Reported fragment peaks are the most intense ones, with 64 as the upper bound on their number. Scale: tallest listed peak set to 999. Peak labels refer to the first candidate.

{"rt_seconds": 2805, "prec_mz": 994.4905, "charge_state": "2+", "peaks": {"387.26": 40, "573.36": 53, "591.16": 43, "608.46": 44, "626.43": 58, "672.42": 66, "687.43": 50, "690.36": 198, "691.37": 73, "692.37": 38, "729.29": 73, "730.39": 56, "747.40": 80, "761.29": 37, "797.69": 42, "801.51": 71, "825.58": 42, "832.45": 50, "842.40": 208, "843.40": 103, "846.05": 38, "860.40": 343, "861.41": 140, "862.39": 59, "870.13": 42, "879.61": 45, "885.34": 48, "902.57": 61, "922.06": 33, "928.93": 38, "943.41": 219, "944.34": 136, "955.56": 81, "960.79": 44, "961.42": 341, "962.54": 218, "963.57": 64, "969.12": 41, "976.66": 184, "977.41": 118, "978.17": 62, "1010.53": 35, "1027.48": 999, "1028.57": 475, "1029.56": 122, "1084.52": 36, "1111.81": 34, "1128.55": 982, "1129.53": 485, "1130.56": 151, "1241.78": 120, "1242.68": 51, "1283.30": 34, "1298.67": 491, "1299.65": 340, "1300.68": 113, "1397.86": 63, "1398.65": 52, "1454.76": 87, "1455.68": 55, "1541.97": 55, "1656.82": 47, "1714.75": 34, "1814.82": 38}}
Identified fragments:
387.26 → y3 +IVR
573.36 → y5 +GE
687.43 → y6 +N
801.51 → y7 +N
1027.48 → y9 +PE
1128.55 → y10 +T
1241.78 → y11 +I
1298.67 → y12 +G
1397.86 → y13 +V
1454.76 → y14 +G
1656.82 → y16 +DS
902.57 → y17^2 +M[Oxidation]
591.16 → b6
690.36 → b7 +V
747.40 → b8 +G
860.40 → b9 +I
961.42 → b10 +T
1714.75 → b17
1010.53 → y9-17
672.42 → b7-18
729.29 → b8-18
842.40 → b9-18
943.41 → b10-18
832.45 → a9
691.37 → b7 13C
843.40 → b9-18 13C
861.41 → b9 13C
944.34 → b10-18 13C
962.54 → b10 13C
1028.57 → y9 13C
1129.53 → y10 13C
1242.68 → y11 13C
1299.65 → y12 13C
Sequence: AIM[Oxidation]DSGVGITPENNGEIVR (prob. 99%)
Calculated monoisotopic mass: 1986.9681 Da
Error: -0.8 ppm
Share of listed intensity explained: 78%
Cleavages seen: 13 of 18
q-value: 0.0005
Precursor neutral mass: 1986.966 Da

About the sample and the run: Digest: trypsin. Peptides were fragmented with CID and the spectra were recorded on LTQ Orbitrap Velos. The fragment scans are low resolution (about ±0.5 m/z).